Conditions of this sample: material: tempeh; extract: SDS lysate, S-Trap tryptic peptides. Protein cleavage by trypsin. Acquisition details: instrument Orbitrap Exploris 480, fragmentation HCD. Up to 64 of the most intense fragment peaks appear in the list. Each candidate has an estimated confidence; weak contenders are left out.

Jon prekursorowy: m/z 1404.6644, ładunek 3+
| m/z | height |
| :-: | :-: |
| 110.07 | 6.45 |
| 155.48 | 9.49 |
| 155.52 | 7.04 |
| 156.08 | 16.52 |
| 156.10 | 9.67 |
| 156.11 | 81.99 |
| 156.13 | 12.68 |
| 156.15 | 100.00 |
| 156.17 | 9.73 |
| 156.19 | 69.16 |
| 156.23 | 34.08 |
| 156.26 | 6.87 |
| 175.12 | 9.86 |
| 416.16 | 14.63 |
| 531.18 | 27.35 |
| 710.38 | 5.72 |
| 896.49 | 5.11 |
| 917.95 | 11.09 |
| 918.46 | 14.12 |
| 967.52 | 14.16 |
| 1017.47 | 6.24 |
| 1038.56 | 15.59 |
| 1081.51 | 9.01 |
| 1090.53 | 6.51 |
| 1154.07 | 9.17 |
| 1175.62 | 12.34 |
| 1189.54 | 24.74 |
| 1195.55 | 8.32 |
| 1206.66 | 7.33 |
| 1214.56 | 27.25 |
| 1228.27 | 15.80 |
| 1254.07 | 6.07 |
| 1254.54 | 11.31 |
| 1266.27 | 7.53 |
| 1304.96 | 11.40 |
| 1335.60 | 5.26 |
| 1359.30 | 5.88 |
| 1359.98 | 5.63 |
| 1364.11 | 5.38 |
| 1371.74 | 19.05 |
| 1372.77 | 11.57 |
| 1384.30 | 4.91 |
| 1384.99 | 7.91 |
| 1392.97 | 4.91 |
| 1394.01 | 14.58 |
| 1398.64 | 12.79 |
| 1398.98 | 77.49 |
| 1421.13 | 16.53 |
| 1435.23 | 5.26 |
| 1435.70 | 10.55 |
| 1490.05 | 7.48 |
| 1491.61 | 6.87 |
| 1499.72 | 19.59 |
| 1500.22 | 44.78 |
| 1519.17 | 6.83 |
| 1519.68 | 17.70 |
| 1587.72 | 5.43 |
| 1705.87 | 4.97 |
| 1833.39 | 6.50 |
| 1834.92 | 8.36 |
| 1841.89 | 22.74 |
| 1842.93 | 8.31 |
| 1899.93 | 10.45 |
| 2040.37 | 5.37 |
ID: HYDDQGRKVDEYGNVEKQTDEYGNPVHAASVTYVATR
Confidence: 90%
Other possibilities: none in contention
Molecular formula: C181H271N53O64
Precursor error: +3.2 ppm
Bond coverage: 17 of 36
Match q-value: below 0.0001
Measured neutral mass: 4210.971 Da
Peak annotations: 1398.98 -> parent-NH3 3+; 1500.22 -> y27 2+ 13C; 531.18 -> b4; 1214.56 -> b10; 1189.54 -> b20 2+; 1499.72 -> y27 2+; 1371.74 -> y13; 1519.68 -> b26 2+ 13C; 1421.13 -> b24 2+; 1038.56 -> y10; 416.16 -> b3; 967.52 -> y9; 1175.62 -> y11; 175.12 -> y1; 1154.07 -> y21 2+; 1081.51 -> b18 2+; 1834.92 -> y17; 1266.27 -> y34 3+; 1519.17 -> b26 2+; 110.07 -> imm. H; 1017.47 -> b17 2+; 1254.07 -> b21 2+; 710.38 -> y6; 1587.72 -> b27 2+; 1364.11 -> b23 2+; 1335.60 -> b22 2+; 896.49 -> y8; 1705.87 -> y16